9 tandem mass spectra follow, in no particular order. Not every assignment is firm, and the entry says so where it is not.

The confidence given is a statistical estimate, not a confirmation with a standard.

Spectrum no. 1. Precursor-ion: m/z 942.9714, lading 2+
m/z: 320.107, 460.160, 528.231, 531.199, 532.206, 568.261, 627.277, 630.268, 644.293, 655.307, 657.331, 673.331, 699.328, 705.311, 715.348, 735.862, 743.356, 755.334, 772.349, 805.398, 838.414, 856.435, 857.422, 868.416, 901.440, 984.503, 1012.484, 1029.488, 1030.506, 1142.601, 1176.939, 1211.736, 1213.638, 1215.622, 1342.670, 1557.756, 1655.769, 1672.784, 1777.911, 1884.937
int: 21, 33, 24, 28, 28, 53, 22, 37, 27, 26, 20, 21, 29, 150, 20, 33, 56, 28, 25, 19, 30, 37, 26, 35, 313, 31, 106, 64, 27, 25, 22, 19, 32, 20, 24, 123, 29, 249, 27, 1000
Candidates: {"VLN[Deamidated]SQEALQPVHYEEK": "98%"}
Matched intensity: 82% | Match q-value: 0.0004 | Source protein: Amine oxidase [flavin-containing] B (Maob, Q8BW75) | Protein's organism: Mus musculus
Fragment ions: 1884.937 [parent+], 901.440 [y7+], 1672.784 [y14+], 705.311 [y5+], 1557.756 [y13+], 1012.484 [y8-NH3+], 1029.488 [y8+], 743.356 [b7+], 568.261 [y4+], 856.435 [b8+], 735.862 [y12++], 1213.638 [y10+], 984.503 [b9+], 838.414 [b8-H2O+], 1655.769 [y14-NH3+], 755.334 [internal-PVHYEE], 1142.601 [y9+], 1342.670 [y11+], 805.398 [b14++]

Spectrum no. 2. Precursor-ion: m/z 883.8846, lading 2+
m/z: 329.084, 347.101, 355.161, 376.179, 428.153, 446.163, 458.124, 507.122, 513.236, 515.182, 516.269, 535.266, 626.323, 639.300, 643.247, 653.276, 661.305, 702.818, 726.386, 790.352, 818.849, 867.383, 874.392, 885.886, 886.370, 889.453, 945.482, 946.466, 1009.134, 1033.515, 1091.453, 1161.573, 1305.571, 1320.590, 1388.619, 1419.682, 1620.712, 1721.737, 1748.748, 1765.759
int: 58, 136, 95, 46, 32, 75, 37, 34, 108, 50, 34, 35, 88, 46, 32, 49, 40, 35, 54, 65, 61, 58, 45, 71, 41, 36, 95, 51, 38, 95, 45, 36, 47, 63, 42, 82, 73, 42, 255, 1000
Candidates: {"EGC[Carbamidomethyl]VC[Carbamidomethyl]QSGYVLHNDK selected as M+1": "99%"}
Matched intensity: 57% | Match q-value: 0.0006
Fragment ions: 1765.759 [parent+], 347.101 [b3+], 513.236 [y4+], 945.482 [y8+], 626.323 [y5+], 1419.682 [y12+], 446.163 [b4+], 790.352 [y13++], 1320.590 [y11+], 818.849 [y14++], 329.084 [b3-H2O+], 376.179 [y3+], 874.392 [parent-H2O++], 428.153 [b4-H2O+]

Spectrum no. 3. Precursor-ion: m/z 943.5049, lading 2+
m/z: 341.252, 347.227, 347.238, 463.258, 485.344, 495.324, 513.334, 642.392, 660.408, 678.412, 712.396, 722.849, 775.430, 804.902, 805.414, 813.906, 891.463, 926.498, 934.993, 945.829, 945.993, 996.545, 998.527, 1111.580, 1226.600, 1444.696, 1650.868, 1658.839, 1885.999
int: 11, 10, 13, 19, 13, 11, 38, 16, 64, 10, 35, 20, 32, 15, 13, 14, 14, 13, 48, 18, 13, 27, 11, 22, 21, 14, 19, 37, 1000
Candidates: {"KVITAFN[Deamidated]DGLNHLDSLK": "99%"}
Matched intensity: 91% | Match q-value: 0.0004
Fragment ions: 1885.999 [parent+], 660.408 [b6+], 934.993 [parent-NH3++], 513.334 [b5+], 1658.839 [y15+], 712.396 [y6+], 775.430 [b7+], 996.545 [y9+], 1111.580 [y10+], 1226.600 [y11+], 722.849 [y13++], 642.392 [b6-H2O+], 804.902 [b15-H2O++], 1444.696 [y13+], 813.906 [b15++], 485.344 [a5+], 341.252 [b3+], 495.324 [b5-H2O+], 347.227 [y3+]

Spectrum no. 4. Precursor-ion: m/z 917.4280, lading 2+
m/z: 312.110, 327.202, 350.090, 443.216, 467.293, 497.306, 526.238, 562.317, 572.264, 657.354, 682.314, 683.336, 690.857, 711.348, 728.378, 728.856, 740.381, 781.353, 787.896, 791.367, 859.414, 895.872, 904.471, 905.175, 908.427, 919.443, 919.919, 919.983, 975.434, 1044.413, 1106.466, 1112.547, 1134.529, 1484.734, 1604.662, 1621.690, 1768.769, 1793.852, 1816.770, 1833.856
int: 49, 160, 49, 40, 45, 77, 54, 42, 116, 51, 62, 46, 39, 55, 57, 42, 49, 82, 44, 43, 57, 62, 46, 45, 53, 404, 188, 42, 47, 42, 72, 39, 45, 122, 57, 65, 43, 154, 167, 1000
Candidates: {"LVNLGC[Carbamidomethyl]AMGHPSFVMSN": "90%"}
Matched intensity: 20% | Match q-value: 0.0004
Fragment ions: 327.202 [b3+], 781.353 [y7+], 497.306 [b5+], 1106.466 [y10+], 1621.690 [y15+], 1604.662 [y15-NH3+], 728.378 [b7+], 859.414 [b8+], 711.348 [b7-NH3+], 908.427 [parent-H2O++], 975.434 [y9+]

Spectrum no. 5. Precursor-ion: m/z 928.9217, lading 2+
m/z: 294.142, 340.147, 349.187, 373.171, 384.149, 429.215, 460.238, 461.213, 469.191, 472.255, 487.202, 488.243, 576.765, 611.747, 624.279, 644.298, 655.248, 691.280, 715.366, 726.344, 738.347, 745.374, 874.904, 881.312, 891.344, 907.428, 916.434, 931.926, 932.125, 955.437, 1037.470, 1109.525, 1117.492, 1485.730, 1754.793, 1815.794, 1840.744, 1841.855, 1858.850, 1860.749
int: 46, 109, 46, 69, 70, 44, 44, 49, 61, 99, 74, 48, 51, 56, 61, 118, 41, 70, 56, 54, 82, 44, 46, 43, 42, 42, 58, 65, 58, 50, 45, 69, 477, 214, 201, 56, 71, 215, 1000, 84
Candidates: {"EIDELSSETDLMM[Oxidation]AQK selected as M+1": "30%", "EIDELSSETDLM[Oxidation]MAQK selected as M+1": "30%", "something unlisted": "40%"}
Too few site-determining ions to place the modification firmly.
Fragment ions (first sequence): 340.147 [b3-H2O+], 487.202 [b4+], 624.279 [y5+], 469.191 [b4-H2O+]

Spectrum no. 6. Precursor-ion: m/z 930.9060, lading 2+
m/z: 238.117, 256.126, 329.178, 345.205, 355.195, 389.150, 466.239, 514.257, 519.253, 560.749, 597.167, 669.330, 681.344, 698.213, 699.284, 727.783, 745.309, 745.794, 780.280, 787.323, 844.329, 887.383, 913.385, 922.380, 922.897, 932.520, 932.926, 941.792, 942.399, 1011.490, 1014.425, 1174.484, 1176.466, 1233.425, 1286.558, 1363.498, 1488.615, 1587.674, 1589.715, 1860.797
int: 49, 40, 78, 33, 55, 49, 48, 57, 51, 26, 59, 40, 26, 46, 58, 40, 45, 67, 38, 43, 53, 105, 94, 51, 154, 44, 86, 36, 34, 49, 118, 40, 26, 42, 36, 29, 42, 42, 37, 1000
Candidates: {"ATTVQWC[Carbamidomethyl]AVSNSEEEK and a sodium ion in place of a proton (+21.982 Da), position not fixed by the fragments": "40%", "something unlisted": "60%"}
Fragment ions: 1860.797 [parent+], 1014.425 [y9+], 355.195 [b4-H2O+], 844.329 [y7+], 922.380 [parent-NH3++], 1488.615 [y12+], 1587.674 [y13+], 669.330 [b6-H2O+], 256.126 [b3-H2O+], 1174.484 [y10+]

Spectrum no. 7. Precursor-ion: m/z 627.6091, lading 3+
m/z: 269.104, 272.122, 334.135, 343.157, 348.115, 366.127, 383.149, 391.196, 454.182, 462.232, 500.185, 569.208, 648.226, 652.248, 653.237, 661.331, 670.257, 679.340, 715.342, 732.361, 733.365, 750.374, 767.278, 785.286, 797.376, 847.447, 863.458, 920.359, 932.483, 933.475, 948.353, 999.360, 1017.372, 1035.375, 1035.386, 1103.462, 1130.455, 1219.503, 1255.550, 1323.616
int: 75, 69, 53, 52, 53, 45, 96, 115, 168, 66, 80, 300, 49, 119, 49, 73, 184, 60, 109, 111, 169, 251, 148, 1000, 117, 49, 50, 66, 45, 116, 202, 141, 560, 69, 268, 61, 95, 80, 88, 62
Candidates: {"HMNADTDYSIAEAAFN[Ammonia-loss]K": "45%", "something unlisted": "55%"}
Fragment ions: 785.286 [b7+], 1017.372 [b9-H2O+], 569.208 [b5+], 1035.386 [b9+], 948.353 [b8+], 670.257 [b6+], 733.365 [y7+], 454.182 [b4+], 767.278 [b7-H2O+], 652.248 [b6-H2O+], 933.475 [y9+], 391.196 [y3+], 715.342 [y7-H2O+], 383.149 [b3+], 1130.455 [b10-H2O+], 1219.503 [b11+], 269.104 [b2+], 272.122 [internal-AEA], 462.232 [y4+], 920.359 [a8+], 653.237 [b6-NH3+], 366.127 [b3-NH3+]

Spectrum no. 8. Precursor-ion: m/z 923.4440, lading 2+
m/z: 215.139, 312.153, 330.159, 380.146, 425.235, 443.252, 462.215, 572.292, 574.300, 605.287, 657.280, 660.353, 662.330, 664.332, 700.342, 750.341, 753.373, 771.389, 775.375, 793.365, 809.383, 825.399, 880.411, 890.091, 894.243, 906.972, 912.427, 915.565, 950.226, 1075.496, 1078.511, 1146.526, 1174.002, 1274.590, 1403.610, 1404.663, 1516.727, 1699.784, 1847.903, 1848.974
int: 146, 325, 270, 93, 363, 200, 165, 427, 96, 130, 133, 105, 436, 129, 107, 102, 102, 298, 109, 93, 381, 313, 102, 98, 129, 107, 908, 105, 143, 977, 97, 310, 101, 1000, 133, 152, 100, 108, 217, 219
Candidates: {"DLTLEQAYSYTVEN[Deamidated]AK": "90%"}
Matched intensity: 72% | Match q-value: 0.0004 | Source protein: Tryptophan--tRNA ligase, cytoplasmic (Wars1, P32921) | Protein's organism: Mus musculus
Fragment ions: 1274.590 [y11+], 1075.496 [y9+], 912.427 [y8+], 662.330 [y6+], 572.292 [b5+], 809.383 [y14++], 425.235 [b4-H2O+], 312.153 [b3-H2O+], 825.399 [y7+], 1146.526 [y10+], 771.389 [b7+], 443.252 [b4+], 462.215 [y4+], 215.139 [internal-LT], 1403.610 [y12+], 1699.784 [b15+], 700.342 [b6+], 753.373 [b7-H2O+], 750.341 [y13-NH3++], 1516.727 [y13+]

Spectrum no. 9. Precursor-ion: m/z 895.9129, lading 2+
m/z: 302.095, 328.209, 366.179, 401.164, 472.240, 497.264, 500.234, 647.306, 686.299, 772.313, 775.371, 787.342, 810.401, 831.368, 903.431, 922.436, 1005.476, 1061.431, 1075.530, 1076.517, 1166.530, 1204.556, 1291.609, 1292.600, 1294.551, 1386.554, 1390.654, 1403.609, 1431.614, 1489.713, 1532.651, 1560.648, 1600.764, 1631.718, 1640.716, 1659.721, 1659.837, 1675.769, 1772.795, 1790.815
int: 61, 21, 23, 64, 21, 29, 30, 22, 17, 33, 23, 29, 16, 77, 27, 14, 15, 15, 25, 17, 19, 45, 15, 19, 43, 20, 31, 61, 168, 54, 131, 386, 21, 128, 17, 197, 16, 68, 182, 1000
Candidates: no confident match

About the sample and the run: Source organism: Mus musculus. The peptides come from proteins digested with trypsin. For these measurements the instrument was timsTOF Pro. Fragments with a clear isotope pattern were recalculated as singly charged ions.